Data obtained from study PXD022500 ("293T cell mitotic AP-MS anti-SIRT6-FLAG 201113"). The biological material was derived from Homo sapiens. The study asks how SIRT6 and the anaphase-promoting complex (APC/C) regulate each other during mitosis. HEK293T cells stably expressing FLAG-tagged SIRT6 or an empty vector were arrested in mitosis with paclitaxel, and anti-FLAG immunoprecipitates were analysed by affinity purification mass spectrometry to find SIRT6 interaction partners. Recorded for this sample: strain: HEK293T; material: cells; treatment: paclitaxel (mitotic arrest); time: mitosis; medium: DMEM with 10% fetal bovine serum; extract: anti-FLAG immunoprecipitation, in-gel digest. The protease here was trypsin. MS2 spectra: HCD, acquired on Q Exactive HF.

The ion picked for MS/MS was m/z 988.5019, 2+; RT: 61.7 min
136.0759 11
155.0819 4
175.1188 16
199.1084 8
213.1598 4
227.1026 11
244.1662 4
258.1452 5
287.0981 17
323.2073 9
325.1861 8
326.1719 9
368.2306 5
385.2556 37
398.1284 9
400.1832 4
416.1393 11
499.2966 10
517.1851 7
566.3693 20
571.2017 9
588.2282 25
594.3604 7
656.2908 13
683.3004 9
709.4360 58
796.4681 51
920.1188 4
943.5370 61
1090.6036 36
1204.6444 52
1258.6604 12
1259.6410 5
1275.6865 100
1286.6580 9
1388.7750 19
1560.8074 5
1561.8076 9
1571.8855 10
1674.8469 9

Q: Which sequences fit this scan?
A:
  ATEND(+57.02)IANFFSPLNPIR	strong, 85%

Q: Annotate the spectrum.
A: y11 = 1275.6865, y8 = 943.5370, y6 = 709.4360, y10 = 1204.6444, y7 = 796.4681, y3 = 385.2556, y9 = 1090.6036, b5 = 588.2282, y12 = 1388.7750, internal ND(+57.02) = 287.0981, y1 = 175.1188, y11-NH3 = 1258.6604, internal END(+57.02) = 416.1393, y4 = 499.2966, b5-NH3 = 571.2017, y14 = 1674.8469, b6-H2O = 683.3004, internal END(+57.02)-H2O = 398.1284, internal PLN = 325.1861, internal TEND(+57.02) = 517.1851, y3-NH3 = 368.2306, y13 = 1560.8074, internal ND(+57.02)I = 400.1832, b2-H2O = 155.0819

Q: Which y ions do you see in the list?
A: y1, y3, y4, y6, y7, y8, y9, y10, y11, y12, y13 and y14.